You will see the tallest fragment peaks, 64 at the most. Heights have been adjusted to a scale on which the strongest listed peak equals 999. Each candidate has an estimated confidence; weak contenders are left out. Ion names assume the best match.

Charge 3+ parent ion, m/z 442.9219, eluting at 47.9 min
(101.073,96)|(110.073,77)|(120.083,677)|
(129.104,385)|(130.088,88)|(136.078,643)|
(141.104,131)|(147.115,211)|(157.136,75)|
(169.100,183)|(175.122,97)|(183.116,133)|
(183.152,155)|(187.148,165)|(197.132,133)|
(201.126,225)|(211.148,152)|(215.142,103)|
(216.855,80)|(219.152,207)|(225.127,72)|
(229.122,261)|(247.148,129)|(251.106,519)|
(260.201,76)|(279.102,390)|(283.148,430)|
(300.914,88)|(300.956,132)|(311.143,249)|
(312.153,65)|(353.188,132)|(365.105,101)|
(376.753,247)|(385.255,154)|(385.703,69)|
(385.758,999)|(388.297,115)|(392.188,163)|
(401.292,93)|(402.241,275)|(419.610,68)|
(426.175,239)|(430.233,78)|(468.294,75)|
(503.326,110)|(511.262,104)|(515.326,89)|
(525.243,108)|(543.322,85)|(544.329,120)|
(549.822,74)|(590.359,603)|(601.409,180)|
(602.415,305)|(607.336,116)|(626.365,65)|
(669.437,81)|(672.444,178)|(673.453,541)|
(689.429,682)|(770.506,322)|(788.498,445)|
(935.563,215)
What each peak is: 147.12 = y1 +K, 260.20 = y2 +L, 388.30 = y3 +K, 503.33 = y4 +D, 590.36 = y5 +S, 689.43 = y6 +V, 788.50 = y7 +V, 935.56 = y8 +F, 549.82 = y9^2 +Y, 607.34 = y10^2 +D, 229.12 = b2 +ID, 392.19 = b3 +Y, 129.10 = y1-H2O, 130.09 = y1-NH3, 201.13 = a2, 426.18 = internal DYF, 430.23 = internal VSDK, 525.24 = internal DYFV, 120.08 = imm. F, 136.08 = imm. Y
Top candidate: IDYFVVSDKLK - 99%
PTMs: none; Formula: C63H99N13O18; Calculated mass: 1325.7231 Da; Share of listed intensity explained: 40%; Backbone bonds with an ion: 10 of 10; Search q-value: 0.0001; Species: Brochothrix thermosphacta; Observed mass: 1325.744 Da

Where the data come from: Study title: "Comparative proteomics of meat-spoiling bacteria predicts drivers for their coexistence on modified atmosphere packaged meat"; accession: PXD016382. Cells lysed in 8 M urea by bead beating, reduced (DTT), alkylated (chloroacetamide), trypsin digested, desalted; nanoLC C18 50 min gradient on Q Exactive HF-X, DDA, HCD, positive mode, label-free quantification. The sample: material: bacterial cells; medium: meat simulation medium; time: exponential growth phase. Enzyme: trypsin. Fragmentation: HCD; instrument: Q Exactive HF-X.